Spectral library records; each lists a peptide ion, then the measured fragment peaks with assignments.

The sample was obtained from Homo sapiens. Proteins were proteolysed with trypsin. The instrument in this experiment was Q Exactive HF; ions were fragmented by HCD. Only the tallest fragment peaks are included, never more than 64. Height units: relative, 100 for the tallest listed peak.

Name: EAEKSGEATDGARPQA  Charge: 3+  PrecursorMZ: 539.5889
121.029	6	?
129.066	7	int GA
129.102	100	?
130.050	8	?
136.076	20	?
141.102	12	?
145.061	6	int SG
145.097	6	?
147.113	6	?
155.082	26	?
169.097	11	?
169.134	8	?
171.076	7	?
173.056	6	int DG
173.092	24	a2
175.119	4	?
183.077	19	b2-H2O
185.092	5	?
189.087	8	int TD-CO
193.097	20	?
199.071	5	int TD-H2O
199.108	8	?
201.087	11	b2
213.087	6	?
217.082	9	int TD
226.119	8	int PQ
227.103	6	?
240.134	27	int EK-H2O
254.161	6	int RP
258.145	5	int EK
274.104	6	int SGE
284.124	5	?
285.168	11	int GAR
298.140	11	y3-NH3
303.049	14	?
312.119	5	b3-H2O
315.166	21	y3
327.130	6	?
345.140	6	int SGEA
400.193	7	int DGAR
402.198	8	int EKSG
422.203	5	?
440.215	12	b4-H2O
471.269	9	y4
473.237	10	?
482.279	5	?
491.225	5	?
527.247	8	b5-H2O
531.240	5	?
542.305	17	y5
582.299	7	y6-NH3
584.268	9	b6-H2O
599.326	96	y6
602.278	5	b6
681.405	11	?
685.314	6	?
695.300	7	?
697.329	6	y7-NH3
709.070	5	?
713.309	21	b7-H2O
714.354	61	y7
784.351	9	b8-H2O
797.388	5	y8-H2O
815.403	16	y8
Estimated confidence: very high

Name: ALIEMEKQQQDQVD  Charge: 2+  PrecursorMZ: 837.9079
126.055	6	?
129.066	8	?
129.103	34	?
133.061	11	?
134.045	12	y1
136.076	15	?
138.055	19	?
157.134	63	a2
185.129	100	b2
187.108	9	?
200.140	8	?
204.087	8	?
215.140	14	?
227.067	11	?
233.114	14	y2
243.109	10	?
243.134	52	?
244.093	37	?
244.166	16	?
257.124	8	?
261.120	8	?
280.202	6	b3-H2O
295.095	14	?
298.213	40	b3
303.048	55	?
314.171	6	?
329.062	7	?
343.161	19	y3-H2O
355.126	12	?
372.151	9	int QQD
399.261	15	a4
408.102	7	?
408.132	6	?
427.255	33	b4
445.212	16	?
483.182	11	?
486.362	6	?
500.211	9	int QQQD
558.297	10	b5
574.253	7	?
600.814	8	?
626.923	8	?
626.984	8	?
647.290	7	?
687.339	9	b6
710.278	12	?
756.364	9	?
757.346	15	?
773.364	10	?
820.380	25	?
888.390	18	?
943.497	18	b8
988.463	7	y8
989.475	9	?
1000.420	8	?
1016.455	10	?
1017.434	15	?
1034.458	11	?
1071.555	18	b9
1117.513	13	y9
1130.505	9	?
1145.494	8	?
1314.633	14	b11
Estimated confidence: very high

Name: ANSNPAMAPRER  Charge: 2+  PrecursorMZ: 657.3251
129.102	42	?
136.062	22	?
141.066	18	?
141.102	8	int PA-CO
152.056	10	?
155.081	8	?
158.092	9	a2
169.061	22	b2-NH3
169.097	20	int PA
175.119	100	y1
186.087	99	b2
188.082	20	?
202.082	20	int NS
238.082	12	?
245.124	8	a3
255.109	22	b3-H2O
263.146	13	?
272.087	13	?
273.119	38	b3
283.140	7	int NPA
300.138	11	int PAM
303.040	20	?
303.061	14	?
304.162	11	y2
324.130	12	?
325.115	8	?
342.140	13	?
369.152	22	b4-H2O
370.137	10	b4-NH3
371.175	10	int PAMA
387.162	17	b4
464.246	52	y8^2+
521.267	16	y9^2+
538.225	18	b6-NH3
540.289	40	y4-NH3
557.316	31	y4
564.782	20	y10^2+
600.311	8	?
611.325	46	y5-NH3
621.803	16	y11^2+
627.288	11	?
628.355	28	y5
648.313	12	precursor-H2O^2+
648.813	31	precursor-NH3^2+
686.296	8	b7
709.792	9	?
711.648	7	?
742.368	30	y6-NH3
753.372	9	?
759.393	28	y6
771.379	24	?
813.404	28	y7-NH3
830.428	10	y7
867.451	14	?
885.458	7	?
909.457	16	?
910.455	100	y8-NH3
927.484	67	y8
1010.491	8	b10
1024.496	9	y9-NH3
1104.250	8	?
1111.530	24	y10-NH3
1139.522	32	b11
1157.532	19	?
Estimated confidence: very high